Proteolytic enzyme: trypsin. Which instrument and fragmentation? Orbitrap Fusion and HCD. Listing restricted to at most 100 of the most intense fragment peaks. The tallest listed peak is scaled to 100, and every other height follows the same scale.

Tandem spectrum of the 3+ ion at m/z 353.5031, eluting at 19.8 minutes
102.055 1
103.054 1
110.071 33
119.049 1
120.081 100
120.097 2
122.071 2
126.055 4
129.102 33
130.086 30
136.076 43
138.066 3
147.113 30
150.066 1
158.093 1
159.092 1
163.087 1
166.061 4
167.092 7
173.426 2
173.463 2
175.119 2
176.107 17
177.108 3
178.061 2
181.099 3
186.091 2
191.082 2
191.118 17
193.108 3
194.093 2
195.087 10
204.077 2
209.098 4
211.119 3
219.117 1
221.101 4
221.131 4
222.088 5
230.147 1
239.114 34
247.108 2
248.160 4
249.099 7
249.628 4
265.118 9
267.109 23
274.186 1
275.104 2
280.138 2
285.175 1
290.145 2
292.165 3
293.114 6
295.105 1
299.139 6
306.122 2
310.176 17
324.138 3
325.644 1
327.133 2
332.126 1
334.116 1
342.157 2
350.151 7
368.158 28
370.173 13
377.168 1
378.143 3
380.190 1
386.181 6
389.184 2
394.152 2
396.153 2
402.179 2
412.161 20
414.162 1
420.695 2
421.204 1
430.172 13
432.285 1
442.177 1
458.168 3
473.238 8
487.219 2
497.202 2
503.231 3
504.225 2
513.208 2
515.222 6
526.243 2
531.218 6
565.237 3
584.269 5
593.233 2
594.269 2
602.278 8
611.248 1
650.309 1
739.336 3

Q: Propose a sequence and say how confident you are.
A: AFTHEYYK
How sure: 0.99
Not ruled out: nothing close

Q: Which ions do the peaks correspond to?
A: 147.113: y1; 310.176: y2; 473.238: y3; 602.278: y4; 739.336: y5; 370.173: y5 2+; 420.695: y6 2+; 219.117: b2; 129.102: y1-H2O; 130.086: y1-NH3; 584.269: y4-H2O; 191.118: a2; 292.165: a3; 211.119: int. TH-CO; 221.101: int. TH-H2O; 239.114: int. TH; 249.099: int. HE-H2O; 265.118: int. EY-CO; 267.109: int. HE; 275.104: int. EY-H2O; 293.114: int. EY; 299.139: int. YY-CO; 327.133: int. YY; 368.158: int. THE; 386.181: int. FTH; 412.161: int. HEY-H2O; 430.172: int. HEY; 515.222: int. FTHE; 531.218: int. THEY; 593.233: int. HEYY; 102.055: imm E; 110.071: imm H; 120.081: imm F; 136.076: imm Y

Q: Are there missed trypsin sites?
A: Missed sites: 0.

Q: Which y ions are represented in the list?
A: y1, y2, y3, y4, y5 and y6.